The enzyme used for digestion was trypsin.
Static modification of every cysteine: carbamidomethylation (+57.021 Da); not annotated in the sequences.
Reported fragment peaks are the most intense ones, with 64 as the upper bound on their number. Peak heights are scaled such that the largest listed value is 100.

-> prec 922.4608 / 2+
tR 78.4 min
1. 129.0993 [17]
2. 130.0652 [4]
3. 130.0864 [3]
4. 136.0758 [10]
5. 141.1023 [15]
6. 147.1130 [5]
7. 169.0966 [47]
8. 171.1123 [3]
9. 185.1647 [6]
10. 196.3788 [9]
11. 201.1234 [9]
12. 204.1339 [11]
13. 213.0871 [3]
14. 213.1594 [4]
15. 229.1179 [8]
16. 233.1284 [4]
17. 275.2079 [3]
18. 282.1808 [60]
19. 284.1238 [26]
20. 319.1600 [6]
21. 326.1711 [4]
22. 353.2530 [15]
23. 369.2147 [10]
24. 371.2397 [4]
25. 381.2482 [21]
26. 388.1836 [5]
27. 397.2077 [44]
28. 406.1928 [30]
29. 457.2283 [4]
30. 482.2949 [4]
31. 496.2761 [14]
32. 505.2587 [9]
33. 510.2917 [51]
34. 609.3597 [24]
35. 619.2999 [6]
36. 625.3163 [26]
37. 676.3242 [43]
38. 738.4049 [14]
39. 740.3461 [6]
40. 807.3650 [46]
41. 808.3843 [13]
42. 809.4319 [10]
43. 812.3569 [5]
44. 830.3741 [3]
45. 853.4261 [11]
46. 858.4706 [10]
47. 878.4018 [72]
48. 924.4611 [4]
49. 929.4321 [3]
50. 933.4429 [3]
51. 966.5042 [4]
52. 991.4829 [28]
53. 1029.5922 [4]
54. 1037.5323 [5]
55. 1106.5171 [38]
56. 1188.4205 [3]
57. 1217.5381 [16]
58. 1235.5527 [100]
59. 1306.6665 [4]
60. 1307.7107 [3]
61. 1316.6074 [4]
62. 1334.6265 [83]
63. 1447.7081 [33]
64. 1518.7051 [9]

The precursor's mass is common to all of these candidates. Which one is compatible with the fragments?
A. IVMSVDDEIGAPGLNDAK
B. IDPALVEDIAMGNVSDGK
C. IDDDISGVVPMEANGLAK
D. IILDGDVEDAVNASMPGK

B, that is, IDPALVEDIAMGNVSDGK. How many b and y ions match? 2 for A, 22 for B, 2 for C and 2 for D.

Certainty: 0.99
Peak identities:
  147.1130 y1
  204.1339 y2
  319.1600 y3
  406.1928 y4
  505.2587 y5
  619.2999 y6
  676.3242 y7
  807.3650 y8
  878.4018 y9
  991.4829 y10
  1106.5171 y11
  1235.5527 y12
  1334.6265 y13
  1447.7081 y14
  229.1179 b2
  326.1711 b3
  397.2077 b4
  510.2917 b5
  609.3597 b6
  738.4049 b7
  853.4261 b8
  966.5042 b9
  130.0864 y1-NH3
  388.1836 y4-H2O
  1217.5381 y12-H2O
  1316.6074 y13-H2O
  201.1234 a2
  369.2147 a4
  482.2949 a5
  141.1023 internal PA-CO
  169.0966 internal PA
  185.1647 internal LV-CO
  213.0871 internal DP
  213.1594 internal LV
  282.1808 internal PAL
  284.1238 internal DPA
  381.2482 internal PALV
  457.2283 internal LVED
  625.3163 internal PALVED